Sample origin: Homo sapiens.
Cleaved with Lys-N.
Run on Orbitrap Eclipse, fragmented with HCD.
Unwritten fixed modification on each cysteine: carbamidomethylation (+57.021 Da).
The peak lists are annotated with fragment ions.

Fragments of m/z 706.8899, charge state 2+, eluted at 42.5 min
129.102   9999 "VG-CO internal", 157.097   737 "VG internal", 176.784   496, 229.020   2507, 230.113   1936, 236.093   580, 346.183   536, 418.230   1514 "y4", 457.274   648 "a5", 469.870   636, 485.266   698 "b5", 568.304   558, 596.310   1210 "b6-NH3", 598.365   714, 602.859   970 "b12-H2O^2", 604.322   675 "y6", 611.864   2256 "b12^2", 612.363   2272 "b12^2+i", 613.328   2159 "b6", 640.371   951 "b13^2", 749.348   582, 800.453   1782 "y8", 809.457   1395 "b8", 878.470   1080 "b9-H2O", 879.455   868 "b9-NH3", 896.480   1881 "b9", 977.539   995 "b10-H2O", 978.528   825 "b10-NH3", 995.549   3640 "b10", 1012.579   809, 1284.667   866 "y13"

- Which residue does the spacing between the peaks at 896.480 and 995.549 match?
  The step is 99.069; valine (V) has residue mass 99.068 and matches it.

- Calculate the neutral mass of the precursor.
  Neutral mass: 1411.765 Da; formula: (m/z − 1.00728) × 2.

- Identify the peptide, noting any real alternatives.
  1. KGGEIQPVSVKVGD (confidence 0.99)

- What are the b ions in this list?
  b5, b6, b8, b9, b10, b12 and b13.

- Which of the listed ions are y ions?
  y4, y6, y8 and y13.

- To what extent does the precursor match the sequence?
  Since the calculated m/z is 706.8908, the error works out to -1.3 ppm.

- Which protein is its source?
  10 kDa heat shock protein, mitochondrial (HSPE1, P61604), residues 56 to 69.